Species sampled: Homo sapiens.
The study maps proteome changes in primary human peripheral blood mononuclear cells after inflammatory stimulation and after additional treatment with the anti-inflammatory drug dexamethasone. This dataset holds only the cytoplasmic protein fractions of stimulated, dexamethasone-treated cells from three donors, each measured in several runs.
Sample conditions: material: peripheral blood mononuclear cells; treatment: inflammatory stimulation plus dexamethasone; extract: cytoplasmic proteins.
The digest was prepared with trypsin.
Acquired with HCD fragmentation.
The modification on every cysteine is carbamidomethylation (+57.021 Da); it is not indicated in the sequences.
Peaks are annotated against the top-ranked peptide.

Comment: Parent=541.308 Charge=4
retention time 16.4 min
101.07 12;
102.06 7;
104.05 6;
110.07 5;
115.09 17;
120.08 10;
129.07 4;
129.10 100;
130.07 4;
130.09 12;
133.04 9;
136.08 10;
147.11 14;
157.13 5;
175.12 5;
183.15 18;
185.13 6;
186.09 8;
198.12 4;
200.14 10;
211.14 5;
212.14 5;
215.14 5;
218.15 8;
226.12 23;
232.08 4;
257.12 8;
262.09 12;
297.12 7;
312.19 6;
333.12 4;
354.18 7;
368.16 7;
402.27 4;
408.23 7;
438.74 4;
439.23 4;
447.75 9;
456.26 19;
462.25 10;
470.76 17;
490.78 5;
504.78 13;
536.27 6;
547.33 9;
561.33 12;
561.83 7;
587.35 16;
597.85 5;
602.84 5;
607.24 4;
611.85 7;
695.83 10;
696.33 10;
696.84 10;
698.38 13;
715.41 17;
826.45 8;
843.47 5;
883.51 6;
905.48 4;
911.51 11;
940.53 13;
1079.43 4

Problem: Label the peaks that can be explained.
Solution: y(1) +K at 147.11 | y(2) +A at 218.15 | y(4) +AL at 402.27 | y(6) +GQ at 587.35 | y(7) +Q at 715.41 | y(8) +Q at 843.47 | y(9) +P at 940.53 | y(9)^2 at 470.76 | b(8) at 911.51 | b(8)^2 at 456.26 | b(9)^2 +P at 504.78 | b(10)^2 +I at 561.33 | b(11)^2 +T at 611.85 | b(11)^3 at 408.23 | y(1)-H2O at 129.10 | y(1)-NH3 at 130.09 | y(2)-H2O at 200.14 | y(7)-NH3 at 698.38 | y(8)-NH3 at 826.45 | y(9)-NH3^2 at 462.25 | b(8)-NH3^2 at 447.75 | b(11)-H2O^2 at 602.84 | a(8) at 883.51 | GQA internal at 257.12 | PIT internal at 312.19 | PQQ internal at 354.18 | immonium Q at 101.07 | immonium E at 102.06

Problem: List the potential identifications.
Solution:
#1 RLKEQGQAPITPQQGQALAK (prob. 99%)

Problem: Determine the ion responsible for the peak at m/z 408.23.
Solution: m/z 408.23 is b(11)^3: the first 11 residues (RLKEQGQAPIT), charge 3+.

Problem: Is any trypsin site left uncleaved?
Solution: Missed cleavages: 2; C-terminal to R1 and K3.